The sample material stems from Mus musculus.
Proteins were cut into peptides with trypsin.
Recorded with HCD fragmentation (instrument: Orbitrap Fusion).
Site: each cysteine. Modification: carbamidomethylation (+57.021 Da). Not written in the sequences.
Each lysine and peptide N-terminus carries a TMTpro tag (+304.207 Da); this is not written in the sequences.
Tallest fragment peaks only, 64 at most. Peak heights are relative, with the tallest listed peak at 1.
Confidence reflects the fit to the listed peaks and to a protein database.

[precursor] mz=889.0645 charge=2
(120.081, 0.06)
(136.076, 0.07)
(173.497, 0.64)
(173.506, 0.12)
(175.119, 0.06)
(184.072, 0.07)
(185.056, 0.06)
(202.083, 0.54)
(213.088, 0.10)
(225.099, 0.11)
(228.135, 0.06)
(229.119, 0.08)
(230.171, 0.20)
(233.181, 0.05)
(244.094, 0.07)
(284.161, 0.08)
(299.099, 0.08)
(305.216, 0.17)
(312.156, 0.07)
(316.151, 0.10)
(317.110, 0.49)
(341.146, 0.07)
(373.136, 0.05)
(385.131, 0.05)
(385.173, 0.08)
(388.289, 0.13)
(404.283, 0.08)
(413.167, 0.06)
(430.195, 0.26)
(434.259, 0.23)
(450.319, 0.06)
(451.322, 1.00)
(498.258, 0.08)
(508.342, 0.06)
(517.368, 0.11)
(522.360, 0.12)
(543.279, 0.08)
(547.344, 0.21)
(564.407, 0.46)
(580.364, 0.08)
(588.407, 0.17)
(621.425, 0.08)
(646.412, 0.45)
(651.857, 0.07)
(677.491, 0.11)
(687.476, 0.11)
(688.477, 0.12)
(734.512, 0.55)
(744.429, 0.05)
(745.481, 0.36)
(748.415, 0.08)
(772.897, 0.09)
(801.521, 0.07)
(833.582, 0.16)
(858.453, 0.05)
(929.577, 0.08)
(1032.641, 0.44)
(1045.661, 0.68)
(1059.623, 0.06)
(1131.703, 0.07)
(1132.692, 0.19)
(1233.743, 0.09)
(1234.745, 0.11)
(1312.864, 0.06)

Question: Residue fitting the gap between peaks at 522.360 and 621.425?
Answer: Measured gap 99.065 versus residue mass 99.068: a match to valine (V).

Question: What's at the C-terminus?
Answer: K = lysine.

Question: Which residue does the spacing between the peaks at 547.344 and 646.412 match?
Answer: The interval measures 99.068 and matches valine (V), residue mass 99.068.

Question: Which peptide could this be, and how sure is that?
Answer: EIVVPSLNVAK (confidence 90%)

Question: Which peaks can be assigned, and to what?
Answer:
int. VPS	284.161
intact tag	305.216
b1+	434.259
y1+	451.322
y2+	522.360
b2+	547.344
y3+	621.425
b3+	646.412
b4+	745.481
y7+	1032.641
y8+	1131.703

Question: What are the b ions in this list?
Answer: b1, b2, b3 and b4.